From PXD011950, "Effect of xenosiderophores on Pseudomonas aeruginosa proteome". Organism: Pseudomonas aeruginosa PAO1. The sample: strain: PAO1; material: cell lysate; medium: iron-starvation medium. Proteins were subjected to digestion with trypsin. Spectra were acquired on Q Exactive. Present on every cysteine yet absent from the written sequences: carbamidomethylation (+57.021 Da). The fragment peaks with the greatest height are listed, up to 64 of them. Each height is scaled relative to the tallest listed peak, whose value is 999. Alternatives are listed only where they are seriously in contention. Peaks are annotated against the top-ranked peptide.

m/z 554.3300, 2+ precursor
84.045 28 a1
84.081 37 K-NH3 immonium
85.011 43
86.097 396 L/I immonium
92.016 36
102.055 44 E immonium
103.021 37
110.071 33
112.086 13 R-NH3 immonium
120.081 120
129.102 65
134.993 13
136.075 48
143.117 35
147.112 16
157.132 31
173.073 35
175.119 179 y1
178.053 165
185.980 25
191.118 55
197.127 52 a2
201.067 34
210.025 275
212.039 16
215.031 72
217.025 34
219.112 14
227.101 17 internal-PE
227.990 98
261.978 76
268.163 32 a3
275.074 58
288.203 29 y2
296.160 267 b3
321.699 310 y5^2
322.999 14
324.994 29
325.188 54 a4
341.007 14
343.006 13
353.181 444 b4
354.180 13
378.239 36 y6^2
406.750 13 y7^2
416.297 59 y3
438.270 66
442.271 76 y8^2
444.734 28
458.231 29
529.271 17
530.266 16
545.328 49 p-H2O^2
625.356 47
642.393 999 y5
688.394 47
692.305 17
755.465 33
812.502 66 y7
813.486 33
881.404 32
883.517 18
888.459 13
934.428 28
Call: (pyro)-QLAGLPEKLR
Posterior probability: 99%
Not ruled out: none in contention
Modified residues: cyclisation to pyroglutamate on the N-terminus
Mass error: +0.6 ppm
Intensity explained: 62%
Bond coverage: 7 of 9
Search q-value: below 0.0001
Source protein: Superoxide dismutase [Mn] (sodA, P53652)
Species: Pseudomonas aeruginosa
Observed mass: 1106.645 Da
Order not shown by the fragments: Q1-L2, P6-E7